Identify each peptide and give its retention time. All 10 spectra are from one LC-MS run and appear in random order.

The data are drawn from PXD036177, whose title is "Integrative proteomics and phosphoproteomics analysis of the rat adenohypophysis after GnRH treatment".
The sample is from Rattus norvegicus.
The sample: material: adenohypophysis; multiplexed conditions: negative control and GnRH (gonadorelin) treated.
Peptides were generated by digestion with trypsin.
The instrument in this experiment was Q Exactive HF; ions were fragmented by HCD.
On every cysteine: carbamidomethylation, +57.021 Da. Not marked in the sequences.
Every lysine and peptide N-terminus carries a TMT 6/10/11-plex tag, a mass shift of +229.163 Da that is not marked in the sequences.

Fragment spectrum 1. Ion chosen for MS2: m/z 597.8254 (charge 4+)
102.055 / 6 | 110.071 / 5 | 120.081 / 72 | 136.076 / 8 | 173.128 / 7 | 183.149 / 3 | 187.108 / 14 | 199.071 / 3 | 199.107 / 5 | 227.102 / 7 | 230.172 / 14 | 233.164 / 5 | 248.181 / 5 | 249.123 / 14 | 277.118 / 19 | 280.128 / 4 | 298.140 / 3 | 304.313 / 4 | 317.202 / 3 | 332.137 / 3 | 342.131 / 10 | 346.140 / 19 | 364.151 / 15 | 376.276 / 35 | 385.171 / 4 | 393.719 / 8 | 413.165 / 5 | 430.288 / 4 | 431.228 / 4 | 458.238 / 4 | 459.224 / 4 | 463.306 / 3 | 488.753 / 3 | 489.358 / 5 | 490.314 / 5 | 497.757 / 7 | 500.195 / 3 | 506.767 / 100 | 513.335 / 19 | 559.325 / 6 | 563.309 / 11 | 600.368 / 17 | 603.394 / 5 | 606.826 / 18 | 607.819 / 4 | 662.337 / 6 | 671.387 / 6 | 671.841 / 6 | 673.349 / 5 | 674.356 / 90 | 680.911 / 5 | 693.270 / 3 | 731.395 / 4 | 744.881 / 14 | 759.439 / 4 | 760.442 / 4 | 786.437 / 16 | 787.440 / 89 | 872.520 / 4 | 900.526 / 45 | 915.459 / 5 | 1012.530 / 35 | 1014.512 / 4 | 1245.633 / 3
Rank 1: SLEDLIFESLPEDASHK, probability 0.99
Fragment annotation: 102.06 is immonium E | 110.07 is immonium H | 120.08 is immonium F | 199.11 is int PE-CO | 227.10 is int PE | 230.17 is whole tag | 249.12 is int FE-CO | 277.12 is int FE | 317.20 is b1 | 342.13 is int PED | 346.14 is int FES-H2O | 364.15 is int FES | 376.28 is y1 | 393.72 is y5^2+ | 413.17 is int PEDA | 430.29 is b2 | 458.24 is y6^2+ | 497.76 is y7-H2O^2+ | 506.77 is y7^2+ | 513.34 is y2 | 559.33 is b3 | 563.31 is y8^2+ | 600.37 is y3 | 606.83 is y9^2+ | 662.34 is y10-H2O^2+ | 674.36 is b4 | 744.88 is y11^2+ | 786.44 is y5 | 787.44 is b5 | 900.53 is b6 | 1012.53 is y7
Retention time: 51.4 min

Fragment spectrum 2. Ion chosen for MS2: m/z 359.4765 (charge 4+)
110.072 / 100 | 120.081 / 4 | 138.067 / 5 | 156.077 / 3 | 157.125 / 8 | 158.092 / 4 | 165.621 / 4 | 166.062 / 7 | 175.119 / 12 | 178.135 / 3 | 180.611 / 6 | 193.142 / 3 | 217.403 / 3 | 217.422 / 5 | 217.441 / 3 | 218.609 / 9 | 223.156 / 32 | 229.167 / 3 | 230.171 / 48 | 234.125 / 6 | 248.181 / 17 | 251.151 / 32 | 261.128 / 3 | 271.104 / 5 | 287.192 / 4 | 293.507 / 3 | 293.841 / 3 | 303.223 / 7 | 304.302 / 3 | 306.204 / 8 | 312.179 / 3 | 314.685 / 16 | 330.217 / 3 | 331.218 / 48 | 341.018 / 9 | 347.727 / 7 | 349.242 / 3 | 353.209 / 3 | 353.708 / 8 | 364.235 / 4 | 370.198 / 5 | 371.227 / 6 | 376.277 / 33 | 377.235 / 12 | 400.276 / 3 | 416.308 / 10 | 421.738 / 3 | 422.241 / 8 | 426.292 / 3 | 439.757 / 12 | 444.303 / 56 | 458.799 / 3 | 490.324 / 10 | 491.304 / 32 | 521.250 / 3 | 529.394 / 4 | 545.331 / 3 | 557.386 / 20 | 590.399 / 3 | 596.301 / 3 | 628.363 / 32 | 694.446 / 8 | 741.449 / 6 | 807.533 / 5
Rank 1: TLLHIHDK, probability 0.99
Fragment annotation: 110.07 is immonium H | 223.16 is int LH-CO | 230.17 is whole tag | 251.15 is int LH | 293.51 is y5^3+ | 293.84 is y5^3+ iso1 | 303.22 is a1 | 314.69 is y3^2+ | 331.22 is b1 | 347.73 is b4^2+ | 364.24 is int LLH | 371.23 is y4^2+ | 376.28 is y1 | 416.31 is a2 | 426.29 is b2-H2O | 439.76 is y5^2+ | 444.30 is b2 | 491.30 is y2 | 529.39 is a3 | 557.39 is b3 | 628.36 is y3 | 694.45 is b4 | 741.45 is y4 | 807.53 is b5
Retention time: 24.8 min

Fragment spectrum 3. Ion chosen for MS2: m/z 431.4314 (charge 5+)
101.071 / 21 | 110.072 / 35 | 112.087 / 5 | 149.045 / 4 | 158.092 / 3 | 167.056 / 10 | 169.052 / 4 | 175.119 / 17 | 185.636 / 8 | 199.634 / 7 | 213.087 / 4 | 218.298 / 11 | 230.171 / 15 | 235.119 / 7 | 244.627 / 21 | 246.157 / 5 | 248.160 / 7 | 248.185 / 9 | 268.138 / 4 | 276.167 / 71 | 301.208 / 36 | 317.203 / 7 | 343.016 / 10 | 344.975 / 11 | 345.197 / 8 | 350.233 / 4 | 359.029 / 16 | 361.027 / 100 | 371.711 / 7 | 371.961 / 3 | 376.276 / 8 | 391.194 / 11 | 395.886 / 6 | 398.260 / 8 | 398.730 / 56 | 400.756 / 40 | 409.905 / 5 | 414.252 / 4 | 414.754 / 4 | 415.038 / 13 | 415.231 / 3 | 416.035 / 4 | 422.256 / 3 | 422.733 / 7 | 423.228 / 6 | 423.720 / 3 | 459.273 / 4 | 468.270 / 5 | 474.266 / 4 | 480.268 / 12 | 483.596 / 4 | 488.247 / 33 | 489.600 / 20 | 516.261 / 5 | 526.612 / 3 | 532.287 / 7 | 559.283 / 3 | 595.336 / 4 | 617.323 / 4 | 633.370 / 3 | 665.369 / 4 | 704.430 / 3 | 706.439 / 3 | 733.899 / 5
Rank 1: APPPHTM[Oxidation]RPVHQAPDTR, probability 0.99
Fragment annotation: 101.07 is immonium Q | 110.07 is immonium H | 112.09 is immonium R-NH3 | 158.09 is y1-NH3 | 175.12 is y1 | 230.17 is whole tag | 244.63 is y4^2+ | 276.17 is y2 | 301.21 is b1 | 391.19 is y3 | 398.26 is b2 | 488.25 is y4 | 489.60 is b11^3+ | 532.29 is b12^3+ | 559.28 is y5 | 665.37 is b10^2+ | 733.90 is b11^2+
Retention time: 8.3 min

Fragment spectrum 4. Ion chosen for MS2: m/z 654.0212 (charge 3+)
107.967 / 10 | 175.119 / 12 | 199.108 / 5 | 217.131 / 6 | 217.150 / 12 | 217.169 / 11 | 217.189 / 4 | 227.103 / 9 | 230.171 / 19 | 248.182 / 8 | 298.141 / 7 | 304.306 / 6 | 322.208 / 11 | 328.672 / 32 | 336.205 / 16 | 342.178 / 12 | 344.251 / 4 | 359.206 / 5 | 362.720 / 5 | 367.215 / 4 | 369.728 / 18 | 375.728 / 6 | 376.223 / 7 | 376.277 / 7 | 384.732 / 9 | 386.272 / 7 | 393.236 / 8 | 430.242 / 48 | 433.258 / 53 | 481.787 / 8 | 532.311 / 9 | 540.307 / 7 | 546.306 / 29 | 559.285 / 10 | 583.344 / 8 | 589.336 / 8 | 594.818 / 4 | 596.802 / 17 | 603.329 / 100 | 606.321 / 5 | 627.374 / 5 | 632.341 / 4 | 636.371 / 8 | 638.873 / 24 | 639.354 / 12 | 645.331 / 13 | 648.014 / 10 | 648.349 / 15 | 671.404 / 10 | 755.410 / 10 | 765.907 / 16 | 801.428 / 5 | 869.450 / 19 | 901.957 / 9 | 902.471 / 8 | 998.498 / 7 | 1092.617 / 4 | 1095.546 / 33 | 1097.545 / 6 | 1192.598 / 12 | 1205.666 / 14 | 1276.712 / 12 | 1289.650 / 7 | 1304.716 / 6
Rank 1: RPTSPPPENVPEAPSR, probability 0.99
Fragment annotation: 175.12 is y1 | 199.11 is int PT | 227.10 is int PE | 230.17 is whole tag | 298.14 is int PEA | 328.67 is y6^2+ | 336.21 is b4^2+ | 342.18 is y3-NH3 | 359.21 is y3 | 375.73 is b5-H2O^2+ | 376.22 is b5-NH3^2+ | 384.73 is b5^2+ | 386.27 is b1 | 430.24 is y4 | 433.26 is b6^2+ | 481.79 is b7^2+ | 546.31 is b8^2+ | 559.29 is y5 | 594.82 is b9-NH3^2+ | 596.80 is y11^2+ | 603.33 is b9^2+ | 645.33 is y12^2+ | 648.01 is prec-H2O^3+ | 648.35 is prec-NH3^3+ | 671.40 is b4 | 755.41 is y7 | 765.91 is b12^2+ | 801.43 is b13^2+ | 869.45 is y8 | 998.50 is y9 | 1095.55 is y10 | 1192.60 is y11 | 1289.65 is y12 | 1304.72 is b10
Retention time: 18.7 min

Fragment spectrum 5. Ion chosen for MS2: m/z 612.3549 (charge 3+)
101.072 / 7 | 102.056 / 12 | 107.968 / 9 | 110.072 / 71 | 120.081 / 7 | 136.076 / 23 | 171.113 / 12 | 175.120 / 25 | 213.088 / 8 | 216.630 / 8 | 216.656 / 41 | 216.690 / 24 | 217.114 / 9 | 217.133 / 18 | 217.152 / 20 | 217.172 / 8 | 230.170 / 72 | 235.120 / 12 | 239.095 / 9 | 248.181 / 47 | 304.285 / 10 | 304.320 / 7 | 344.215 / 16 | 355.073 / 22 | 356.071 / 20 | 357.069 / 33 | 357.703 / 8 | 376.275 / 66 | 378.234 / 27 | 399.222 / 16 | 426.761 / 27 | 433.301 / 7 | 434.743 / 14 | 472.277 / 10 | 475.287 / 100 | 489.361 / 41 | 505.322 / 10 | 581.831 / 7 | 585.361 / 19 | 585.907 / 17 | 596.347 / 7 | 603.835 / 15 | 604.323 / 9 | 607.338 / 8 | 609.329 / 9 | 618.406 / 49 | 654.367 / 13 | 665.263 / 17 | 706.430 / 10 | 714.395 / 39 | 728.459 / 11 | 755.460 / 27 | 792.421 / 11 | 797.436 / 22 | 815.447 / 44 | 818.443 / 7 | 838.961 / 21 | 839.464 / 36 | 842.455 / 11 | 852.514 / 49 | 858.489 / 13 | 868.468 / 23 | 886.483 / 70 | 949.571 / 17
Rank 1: NQLETAPPHELK, probability 0.99
Fragment annotation: 101.07 is immonium Q | 102.06 is immonium E | 110.07 is immonium H | 230.17 is whole tag | 235.12 is int PH | 344.22 is b1 | 376.28 is y1 | 378.23 is y4^2+ | 426.76 is y5^2+ | 472.28 is b2 | 475.29 is y6^2+ | 489.36 is y2 | 585.36 is b3 | 609.33 is b9^2+ | 618.41 is y3 | 714.40 is b4 | 755.46 is y4 | 797.44 is b5-H2O | 815.45 is b5 | 852.51 is y5 | 858.49 is a6 | 868.47 is b6-H2O | 886.48 is b6 | 949.57 is y6
Retention time: 26.6 min

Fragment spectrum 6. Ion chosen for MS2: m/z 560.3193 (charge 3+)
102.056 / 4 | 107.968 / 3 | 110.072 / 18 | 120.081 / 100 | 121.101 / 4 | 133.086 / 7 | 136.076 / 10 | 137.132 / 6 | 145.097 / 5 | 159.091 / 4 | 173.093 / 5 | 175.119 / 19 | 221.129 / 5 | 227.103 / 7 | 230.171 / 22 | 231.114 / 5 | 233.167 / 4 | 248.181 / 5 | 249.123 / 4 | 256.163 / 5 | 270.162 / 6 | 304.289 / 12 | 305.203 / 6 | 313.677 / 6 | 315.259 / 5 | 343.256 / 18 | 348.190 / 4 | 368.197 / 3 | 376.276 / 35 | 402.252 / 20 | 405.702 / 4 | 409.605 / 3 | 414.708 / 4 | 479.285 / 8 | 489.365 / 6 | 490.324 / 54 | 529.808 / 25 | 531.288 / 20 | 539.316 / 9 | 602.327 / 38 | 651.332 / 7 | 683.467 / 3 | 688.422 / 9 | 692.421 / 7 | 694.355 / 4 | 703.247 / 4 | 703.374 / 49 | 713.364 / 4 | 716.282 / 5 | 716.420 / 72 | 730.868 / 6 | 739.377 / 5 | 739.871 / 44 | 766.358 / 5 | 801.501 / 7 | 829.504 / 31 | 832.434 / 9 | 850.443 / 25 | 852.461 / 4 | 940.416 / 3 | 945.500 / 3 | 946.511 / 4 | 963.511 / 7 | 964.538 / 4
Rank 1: LFPELFTAENLR, probability 0.99
Fragment annotation: 102.06 is immonium E | 120.08 is immonium F | 145.10 is int TA-CO | 173.09 is int TA | 175.12 is y1 | 221.13 is int FT-CO | 227.10 is int PE | 230.17 is whole tag | 231.11 is int FT-H2O | 249.12 is int FT | 315.26 is a1 | 343.26 is b1 | 490.32 is b2 | 531.29 is y4 | 602.33 is y5 | 688.42 is a4 | 703.37 is y6 | 716.42 is b4 | 829.50 is b5 | 832.43 is y7-H2O | 850.44 is y7
Retention time: 52.5 min

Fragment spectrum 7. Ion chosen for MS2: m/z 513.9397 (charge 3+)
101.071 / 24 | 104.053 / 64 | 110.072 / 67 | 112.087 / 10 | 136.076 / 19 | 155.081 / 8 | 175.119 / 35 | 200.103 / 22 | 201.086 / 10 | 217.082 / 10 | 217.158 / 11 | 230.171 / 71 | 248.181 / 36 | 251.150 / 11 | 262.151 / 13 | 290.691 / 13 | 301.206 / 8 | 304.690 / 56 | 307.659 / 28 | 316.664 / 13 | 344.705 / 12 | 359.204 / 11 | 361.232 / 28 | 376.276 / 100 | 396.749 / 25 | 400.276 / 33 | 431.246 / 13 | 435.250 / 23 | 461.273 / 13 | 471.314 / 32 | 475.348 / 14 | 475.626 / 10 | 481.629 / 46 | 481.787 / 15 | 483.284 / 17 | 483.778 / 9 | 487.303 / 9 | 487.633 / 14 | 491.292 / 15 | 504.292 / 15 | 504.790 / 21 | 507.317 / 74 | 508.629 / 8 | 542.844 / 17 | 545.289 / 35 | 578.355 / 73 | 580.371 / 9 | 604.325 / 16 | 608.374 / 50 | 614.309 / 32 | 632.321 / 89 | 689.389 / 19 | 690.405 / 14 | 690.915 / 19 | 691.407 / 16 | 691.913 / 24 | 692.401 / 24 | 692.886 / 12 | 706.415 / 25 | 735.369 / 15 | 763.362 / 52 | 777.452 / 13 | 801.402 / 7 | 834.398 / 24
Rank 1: SNNSMAQAMK, probability 0.99
Fragment annotation: 101.07 is immonium Q | 104.05 is immonium M | 230.17 is whole tag | 376.28 is y1 | 431.25 is b2 | 507.32 is y2 | 545.29 is b3 | 578.36 is y3 | 604.33 is a4 | 614.31 is b4-H2O | 632.32 is b4 | 689.39 is y4-NH3 | 706.42 is y4 | 735.37 is a5 | 763.36 is b5 | 777.45 is y5 | 834.40 is b6
Retention time: 22.9 min

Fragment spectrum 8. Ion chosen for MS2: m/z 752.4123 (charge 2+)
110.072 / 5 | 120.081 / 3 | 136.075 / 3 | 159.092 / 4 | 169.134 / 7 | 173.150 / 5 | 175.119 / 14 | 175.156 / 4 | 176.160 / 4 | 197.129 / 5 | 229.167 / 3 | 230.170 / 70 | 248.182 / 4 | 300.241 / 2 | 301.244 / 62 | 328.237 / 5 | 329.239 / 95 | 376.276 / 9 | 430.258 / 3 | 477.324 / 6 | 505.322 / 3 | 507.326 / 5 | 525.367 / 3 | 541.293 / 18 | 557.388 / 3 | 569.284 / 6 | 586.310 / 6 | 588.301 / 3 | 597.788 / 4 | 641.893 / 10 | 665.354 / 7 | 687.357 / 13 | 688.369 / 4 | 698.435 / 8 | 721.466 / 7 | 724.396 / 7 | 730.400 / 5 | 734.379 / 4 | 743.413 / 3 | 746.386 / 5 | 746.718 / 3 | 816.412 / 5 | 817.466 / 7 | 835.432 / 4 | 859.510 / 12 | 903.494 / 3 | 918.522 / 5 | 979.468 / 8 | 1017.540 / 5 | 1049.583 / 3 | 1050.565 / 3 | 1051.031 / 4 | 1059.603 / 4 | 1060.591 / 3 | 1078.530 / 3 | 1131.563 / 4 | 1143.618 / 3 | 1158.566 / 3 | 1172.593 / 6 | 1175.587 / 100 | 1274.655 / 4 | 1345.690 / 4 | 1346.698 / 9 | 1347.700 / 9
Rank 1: VPVYETPAGWR, probability 0.99
Fragment annotation: 136.08 is immonium Y | 159.09 is immonium W | 169.13 is int PV-CO | 175.12 is y1 | 197.13 is int PV | 230.17 is whole tag | 301.24 is a1 | 329.24 is b1 | 525.37 is b3 | 569.28 is y5-NH3 | 586.31 is y5 | 588.30 is y10^2+ | 687.36 is y6 | 743.41 is prec-H2O^2+ | 816.41 is y7 | 817.47 is b5 | 918.52 is b6 | 979.47 is y8 | 1078.53 is y9 | 1143.62 is b9 | 1158.57 is y10-NH3 | 1175.59 is y10
Retention time: 40.9 min

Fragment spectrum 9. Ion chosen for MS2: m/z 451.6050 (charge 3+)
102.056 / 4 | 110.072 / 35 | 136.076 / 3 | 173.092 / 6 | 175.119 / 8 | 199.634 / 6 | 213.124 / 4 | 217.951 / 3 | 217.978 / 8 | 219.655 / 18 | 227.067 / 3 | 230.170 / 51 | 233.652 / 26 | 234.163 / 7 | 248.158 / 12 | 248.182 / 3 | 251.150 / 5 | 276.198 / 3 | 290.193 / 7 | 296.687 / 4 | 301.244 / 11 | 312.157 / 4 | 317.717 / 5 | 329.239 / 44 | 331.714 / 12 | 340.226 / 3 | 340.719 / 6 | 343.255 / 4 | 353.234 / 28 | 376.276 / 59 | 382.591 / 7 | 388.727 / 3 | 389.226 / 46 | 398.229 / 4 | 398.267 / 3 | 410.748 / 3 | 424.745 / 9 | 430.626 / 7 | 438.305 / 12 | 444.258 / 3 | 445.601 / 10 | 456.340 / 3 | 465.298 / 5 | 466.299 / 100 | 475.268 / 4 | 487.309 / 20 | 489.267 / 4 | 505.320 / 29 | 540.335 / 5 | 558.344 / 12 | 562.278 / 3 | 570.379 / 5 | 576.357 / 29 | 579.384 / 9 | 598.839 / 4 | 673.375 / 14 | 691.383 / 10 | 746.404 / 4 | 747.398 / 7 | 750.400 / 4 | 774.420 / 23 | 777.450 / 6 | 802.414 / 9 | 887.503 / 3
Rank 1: VYVWAEK, probability 0.90
Fragment annotation: 102.06 is immonium E | 136.08 is immonium Y | 230.17 is whole tag | 301.24 is a1 | 329.24 is b1 | 376.28 is y1 | 445.60 is prec-H2O^3+ | 487.31 is y2-H2O | 505.32 is y2 | 558.34 is y3-H2O | 576.36 is y3 | 777.45 is b4
Retention time: 22.7 min

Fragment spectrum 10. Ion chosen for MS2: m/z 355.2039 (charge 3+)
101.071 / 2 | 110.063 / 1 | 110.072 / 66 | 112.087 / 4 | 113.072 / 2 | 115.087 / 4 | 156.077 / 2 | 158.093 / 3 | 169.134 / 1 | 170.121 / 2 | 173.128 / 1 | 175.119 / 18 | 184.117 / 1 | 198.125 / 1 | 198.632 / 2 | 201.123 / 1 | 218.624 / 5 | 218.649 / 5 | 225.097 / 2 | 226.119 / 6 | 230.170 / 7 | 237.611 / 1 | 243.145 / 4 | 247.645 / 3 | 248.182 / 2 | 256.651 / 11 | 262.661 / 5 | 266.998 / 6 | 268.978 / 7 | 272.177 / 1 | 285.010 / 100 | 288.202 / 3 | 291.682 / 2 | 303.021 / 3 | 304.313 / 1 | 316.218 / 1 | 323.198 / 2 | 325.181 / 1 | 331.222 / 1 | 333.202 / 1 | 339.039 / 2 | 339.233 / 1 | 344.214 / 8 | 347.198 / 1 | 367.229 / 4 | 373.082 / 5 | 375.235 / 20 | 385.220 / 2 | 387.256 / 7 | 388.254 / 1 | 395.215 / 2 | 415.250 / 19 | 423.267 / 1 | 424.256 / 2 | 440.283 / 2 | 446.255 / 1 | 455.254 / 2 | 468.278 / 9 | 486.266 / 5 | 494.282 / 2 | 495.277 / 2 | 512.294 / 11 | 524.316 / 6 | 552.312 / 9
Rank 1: NAHHSIR, probability 0.99
Fragment annotation: 110.07 is immonium H | 112.09 is immonium R-NH3 | 158.09 is y1-NH3 | 173.13 is int SI-CO | 175.12 is y1 | 201.12 is int SI | 225.10 is int HS | 230.17 is whole tag | 247.65 is y4-H2O^2+ | 256.65 is y4^2+ | 288.20 is y2 | 316.22 is a1 | 325.18 is y5^2+ | 344.21 is b1 | 375.24 is y3 | 387.26 is a2 | 415.25 is b2 | 494.28 is y4-H2O | 512.29 is y4 | 524.32 is a3 | 552.31 is b3
Retention time: 4.8 min